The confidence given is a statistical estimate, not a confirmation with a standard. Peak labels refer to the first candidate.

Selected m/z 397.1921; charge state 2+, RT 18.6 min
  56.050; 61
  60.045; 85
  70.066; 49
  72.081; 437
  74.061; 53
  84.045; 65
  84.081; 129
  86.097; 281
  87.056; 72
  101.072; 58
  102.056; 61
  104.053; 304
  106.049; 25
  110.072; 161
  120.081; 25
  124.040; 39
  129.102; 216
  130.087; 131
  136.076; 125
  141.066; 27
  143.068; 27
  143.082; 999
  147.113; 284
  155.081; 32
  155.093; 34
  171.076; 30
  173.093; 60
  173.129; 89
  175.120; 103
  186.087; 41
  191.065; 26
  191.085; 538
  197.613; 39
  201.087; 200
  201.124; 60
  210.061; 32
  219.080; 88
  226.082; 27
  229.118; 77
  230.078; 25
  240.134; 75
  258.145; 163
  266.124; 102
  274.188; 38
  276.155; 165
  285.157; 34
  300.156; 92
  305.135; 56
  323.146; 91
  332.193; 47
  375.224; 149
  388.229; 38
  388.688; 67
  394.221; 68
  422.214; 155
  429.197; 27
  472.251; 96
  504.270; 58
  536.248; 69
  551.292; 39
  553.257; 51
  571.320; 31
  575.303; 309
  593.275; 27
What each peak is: y1 +K 147.113 | y2 +E 276.155 | y3 +V 375.224 | y4 +E 504.270 | y5 +A 575.303 | b2 +SM 219.080 | y1-18 129.102 | y1-17 130.087 | y2-18 258.145 | a1 60.045 | a2 191.085 | int. AEV 300.156 | int. AEVE 429.197 | imm(V) 72.081 | imm(E-18) 84.045 | imm(K-17) 84.081 | imm(E) 102.056 | imm(M) 104.053
Likeliest peptide: SMAEVEK - 98%
Mods: none; Monoisotopic mass: 792.3688 Da; Error: +1.1 ppm; Explained intensity: 45%; Backbone bonds with an ion: 5 of 6; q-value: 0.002; From protein: Probable glycerol-3-phosphate dehydrogenase 2 (gpdh-2, P34517); Location: 326-332; Taxon: Caenorhabditis elegans; Order not shown by the fragments: S1-M2

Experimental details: The study's record names Caenorhabditis elegans and Homo sapiens. The protease used was trypsin. The peptide ions were fragmented by HCD; the mass spectrometer was Q Exactive HF.